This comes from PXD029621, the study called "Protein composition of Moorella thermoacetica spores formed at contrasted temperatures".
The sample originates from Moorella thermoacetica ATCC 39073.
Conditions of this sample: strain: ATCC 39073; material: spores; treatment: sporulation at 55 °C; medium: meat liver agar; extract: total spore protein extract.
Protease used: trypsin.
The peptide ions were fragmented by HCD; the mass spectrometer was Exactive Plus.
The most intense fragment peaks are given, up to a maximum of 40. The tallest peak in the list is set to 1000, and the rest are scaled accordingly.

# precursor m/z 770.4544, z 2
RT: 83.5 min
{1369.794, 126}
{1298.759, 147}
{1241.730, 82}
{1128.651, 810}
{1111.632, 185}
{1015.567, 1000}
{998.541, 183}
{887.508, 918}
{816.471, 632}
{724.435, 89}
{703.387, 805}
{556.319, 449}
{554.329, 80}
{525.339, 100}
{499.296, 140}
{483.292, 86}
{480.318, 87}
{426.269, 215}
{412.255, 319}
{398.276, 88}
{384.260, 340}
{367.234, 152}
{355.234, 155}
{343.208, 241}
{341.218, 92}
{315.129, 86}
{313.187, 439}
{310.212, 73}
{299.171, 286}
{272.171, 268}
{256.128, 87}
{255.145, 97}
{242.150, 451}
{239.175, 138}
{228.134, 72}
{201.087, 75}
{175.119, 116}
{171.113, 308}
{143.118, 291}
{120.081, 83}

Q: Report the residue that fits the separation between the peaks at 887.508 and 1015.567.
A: A residue mass of 128.059, that of glutamine (Q), matches the observed gap of 128.059.

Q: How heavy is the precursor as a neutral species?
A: That works out to 1538.894 Da: (m/z − 1.00728) × 2.

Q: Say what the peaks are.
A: 175.119 is y_1 +R | 272.171 is y_2 +P | 343.208 is y_3 +A | 499.296 is y_5 +GV | 556.319 is y_6 +G | 703.387 is y_7 +F | 816.471 is y_8 +I | 887.508 is y_9 +A | 1015.567 is y_10 +Q | 1128.651 is y_11 +L | 1241.730 is y_12 +L | 1298.759 is y_13 +G | 1369.794 is y_14 +A | 171.113 is b_2 +AV | 242.150 is b_3 +A | 299.171 is b_4 +G | 412.255 is b_5 +L | 525.339 is b_6 +L | 724.435 is b_8 +QA | 255.145 is y_2-NH3 | 998.541 is y_10-NH3 | 1111.632 is y_11-NH3 | 143.118 is a_2 | 384.260 is a_5 | 228.134 is internal-VAG | 313.187 is internal-LQA | 341.218 is internal-VAGL | 355.234 is internal-LLQ | 426.269 is internal-LLQA | 120.081 is imm. F

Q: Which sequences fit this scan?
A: AVAGLLQAIFGGVAPR
Probability: 99%